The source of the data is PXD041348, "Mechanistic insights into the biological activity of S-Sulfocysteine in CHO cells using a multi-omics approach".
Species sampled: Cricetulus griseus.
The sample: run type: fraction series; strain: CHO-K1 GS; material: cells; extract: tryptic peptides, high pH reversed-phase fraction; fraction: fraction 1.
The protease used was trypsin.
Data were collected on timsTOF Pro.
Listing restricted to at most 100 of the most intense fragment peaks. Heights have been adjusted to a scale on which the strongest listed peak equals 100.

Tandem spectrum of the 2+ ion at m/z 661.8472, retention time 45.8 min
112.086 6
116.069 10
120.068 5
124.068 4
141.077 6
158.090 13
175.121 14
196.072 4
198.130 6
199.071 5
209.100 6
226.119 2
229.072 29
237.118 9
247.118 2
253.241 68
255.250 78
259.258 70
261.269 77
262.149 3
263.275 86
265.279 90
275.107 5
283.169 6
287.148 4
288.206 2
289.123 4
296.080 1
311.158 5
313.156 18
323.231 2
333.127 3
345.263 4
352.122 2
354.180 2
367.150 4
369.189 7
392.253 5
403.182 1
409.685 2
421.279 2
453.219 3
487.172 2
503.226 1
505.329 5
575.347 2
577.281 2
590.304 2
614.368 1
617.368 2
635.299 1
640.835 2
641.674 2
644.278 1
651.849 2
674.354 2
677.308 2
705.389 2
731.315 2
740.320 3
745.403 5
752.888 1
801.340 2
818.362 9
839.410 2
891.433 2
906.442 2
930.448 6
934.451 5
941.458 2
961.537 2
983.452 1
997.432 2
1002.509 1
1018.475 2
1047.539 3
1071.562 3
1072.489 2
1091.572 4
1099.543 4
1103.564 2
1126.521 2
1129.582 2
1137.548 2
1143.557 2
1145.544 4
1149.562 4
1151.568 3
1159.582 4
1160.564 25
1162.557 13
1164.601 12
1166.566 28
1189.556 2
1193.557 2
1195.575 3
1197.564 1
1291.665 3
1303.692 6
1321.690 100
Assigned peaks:
175.121 y1
158.090 y1-NH3
818.362 y7
112.086 imm R-NH3
505.329 b2
392.253 b1
262.149 y2
801.340 y7-NH3
409.685 y7++
Top hit: (tmtpro)-SLPSNEESR - 90%
Molecular formula: C48[13C]7H92N14[15N]2O21 | Calculated monoisotopic mass: 1321.6798 Da | Error: -0.0 ppm | Cleavages seen: 4 of 8 | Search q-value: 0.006 | Measured neutral mass: 1321.680 Da | Residues the ladder does not order: P3-E7